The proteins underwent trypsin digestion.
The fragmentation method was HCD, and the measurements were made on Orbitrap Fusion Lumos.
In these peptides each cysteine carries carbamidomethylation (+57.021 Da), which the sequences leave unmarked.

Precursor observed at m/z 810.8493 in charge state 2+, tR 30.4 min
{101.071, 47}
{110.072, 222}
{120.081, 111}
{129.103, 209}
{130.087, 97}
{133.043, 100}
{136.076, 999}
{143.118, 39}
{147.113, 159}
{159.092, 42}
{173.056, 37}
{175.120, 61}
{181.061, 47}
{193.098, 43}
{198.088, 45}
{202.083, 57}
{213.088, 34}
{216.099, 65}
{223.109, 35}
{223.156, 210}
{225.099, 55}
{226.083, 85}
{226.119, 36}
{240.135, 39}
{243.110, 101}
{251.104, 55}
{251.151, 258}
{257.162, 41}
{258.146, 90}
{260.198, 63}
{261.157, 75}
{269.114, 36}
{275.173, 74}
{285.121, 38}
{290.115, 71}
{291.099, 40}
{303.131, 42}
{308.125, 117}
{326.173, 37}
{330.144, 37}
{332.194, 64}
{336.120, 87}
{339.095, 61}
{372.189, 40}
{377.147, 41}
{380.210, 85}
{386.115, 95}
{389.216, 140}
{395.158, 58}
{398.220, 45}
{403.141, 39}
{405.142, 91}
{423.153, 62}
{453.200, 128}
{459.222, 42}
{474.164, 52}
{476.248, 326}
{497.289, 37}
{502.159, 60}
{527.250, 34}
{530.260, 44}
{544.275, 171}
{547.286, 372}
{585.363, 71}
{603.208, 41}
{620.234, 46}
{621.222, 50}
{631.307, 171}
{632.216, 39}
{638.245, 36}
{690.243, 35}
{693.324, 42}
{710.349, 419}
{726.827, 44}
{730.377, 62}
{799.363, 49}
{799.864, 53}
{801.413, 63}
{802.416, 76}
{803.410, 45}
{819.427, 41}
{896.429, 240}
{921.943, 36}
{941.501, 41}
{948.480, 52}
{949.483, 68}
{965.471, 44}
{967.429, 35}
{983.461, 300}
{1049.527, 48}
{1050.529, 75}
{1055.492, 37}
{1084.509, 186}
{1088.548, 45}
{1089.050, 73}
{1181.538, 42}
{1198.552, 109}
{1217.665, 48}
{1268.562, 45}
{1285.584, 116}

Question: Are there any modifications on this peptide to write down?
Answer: Yes: deamidation on N1.

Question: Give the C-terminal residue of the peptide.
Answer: Lysine, K.

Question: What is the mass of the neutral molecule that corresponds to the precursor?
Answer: With 1.00728 as the proton mass, (m/z − 1.00728) × 2 = 1619.684 Da.

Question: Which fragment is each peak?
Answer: [(147.113, "y1 +K"), (275.173, "y2 +Q"), (389.216, "y3 +N"), (476.248, "y4 +S"), (547.286, "y5 +A"), (710.349, "y6 +Y"), (896.429, "y7 +W"), (983.461, "y8 +S"), (1084.509, "y9 +T"), (1198.552, "y10 +N"), (1285.584, "y11 +S"), (173.056, "b2 +N(deam)G"), (336.120, "b3 +Y"), (423.153, "b4 +S"), (638.245, "b6 +NT"), (129.103, "y1-H2O"), (130.087, "y1-NH3"), (257.162, "y2-H2O"), (258.146, "y2-NH3"), (372.189, "y3-NH3"), (459.222, "y4-NH3"), (530.260, "y5-NH3"), (693.324, "y6-NH3"), (1268.562, "y11-NH3"), (405.142, "b4-H2O"), (620.234, "b6-H2O"), (621.222, "b6-NH3"), (308.125, "a3"), (395.158, "a4"), (198.088, "internal NT-H2O"), (202.083, "internal SN"), (216.099, "internal NT"), (223.109, "internal YS-CO"), (243.110, "internal NQ"), (251.104, "internal YS"), (285.121, "internal SNT-H2O"), (303.131, "internal SNT"), (330.144, "internal SNQ"), (101.071, "Q immonium"), (136.076, "Y immonium"), (159.092, "W immonium")]

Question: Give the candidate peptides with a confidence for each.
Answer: N(deam)GYSNTSWYASNQK
Chance of being right: 0.99
Alternatives: none